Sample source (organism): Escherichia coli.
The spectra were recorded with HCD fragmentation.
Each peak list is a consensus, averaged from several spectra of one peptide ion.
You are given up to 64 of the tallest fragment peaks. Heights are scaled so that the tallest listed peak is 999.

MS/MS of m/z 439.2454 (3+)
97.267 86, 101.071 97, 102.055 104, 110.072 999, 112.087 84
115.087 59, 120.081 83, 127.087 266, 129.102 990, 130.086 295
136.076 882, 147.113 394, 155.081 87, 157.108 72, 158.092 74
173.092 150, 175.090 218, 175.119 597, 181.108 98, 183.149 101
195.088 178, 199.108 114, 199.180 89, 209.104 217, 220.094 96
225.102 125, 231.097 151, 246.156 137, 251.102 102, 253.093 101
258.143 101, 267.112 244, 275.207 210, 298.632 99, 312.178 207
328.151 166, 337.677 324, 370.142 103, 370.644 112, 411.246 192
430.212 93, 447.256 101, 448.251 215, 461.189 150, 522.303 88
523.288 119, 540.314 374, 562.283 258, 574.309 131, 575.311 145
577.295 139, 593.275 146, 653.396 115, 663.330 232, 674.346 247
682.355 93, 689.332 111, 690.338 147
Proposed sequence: KPLNSLTN(deam)GDKK
Match probability: 99%
Not ruled out: nothing close
Modified residues: deamidation on N8 | Protein: DNA helicase IV (helD, P15038) | Protein's organism: Escherichia coli | Order not fixed by the main ion series: K1-S5, G9-D10
Peak assignments: y1-H2O+ 129.102; y1-NH3+ 130.086; y1+ 147.113; y2+ 275.207; y4+ 447.256; b5-H2O+ 522.303; b5-NH3+ 523.288; b5+ 540.314; y5+ 562.283; b6+ 653.396; y6+ 663.330